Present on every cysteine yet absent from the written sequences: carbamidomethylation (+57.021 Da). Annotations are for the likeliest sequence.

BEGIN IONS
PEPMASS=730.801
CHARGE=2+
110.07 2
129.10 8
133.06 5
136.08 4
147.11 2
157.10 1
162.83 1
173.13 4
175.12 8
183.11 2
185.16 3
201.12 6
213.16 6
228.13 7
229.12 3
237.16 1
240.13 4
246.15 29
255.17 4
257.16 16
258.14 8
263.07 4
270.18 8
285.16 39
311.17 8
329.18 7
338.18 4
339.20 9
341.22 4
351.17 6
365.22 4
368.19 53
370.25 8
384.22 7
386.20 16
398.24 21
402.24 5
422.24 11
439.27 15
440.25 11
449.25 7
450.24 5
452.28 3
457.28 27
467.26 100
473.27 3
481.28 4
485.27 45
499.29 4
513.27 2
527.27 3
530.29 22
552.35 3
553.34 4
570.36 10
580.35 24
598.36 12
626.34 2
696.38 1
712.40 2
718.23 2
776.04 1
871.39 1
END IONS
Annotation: y1 = 175.12 | y4 = 527.27 | y5 = 626.34 | b2 = 263.07 | y7-NH3 = 871.39 | immonium H = 110.07 | immonium Y = 136.08
Putative IDs:
1. M[Oxidation]DYM[Oxidation]DFVQSHR (90%)
Formula: C61H89N17O21S2
Matched intensity: 4%
Bond coverage: 4 of 10
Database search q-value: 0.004
Species: Brachypodium distachyon
Stretches of unproven order: M1-D2, Y3-F6, Q8-H10

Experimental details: The material is from Brachypodium distachyon. Sample details: material: leaf; health: healthy; extract: co-immunoprecipitation eluate, in-gel trypsin digest. Enzymatic digestion was performed using trypsin. Spectrometer: Q Exactive HF. The peak lists were processed by MaxQuant, which moves fragments of known charge to their 1+ m/z.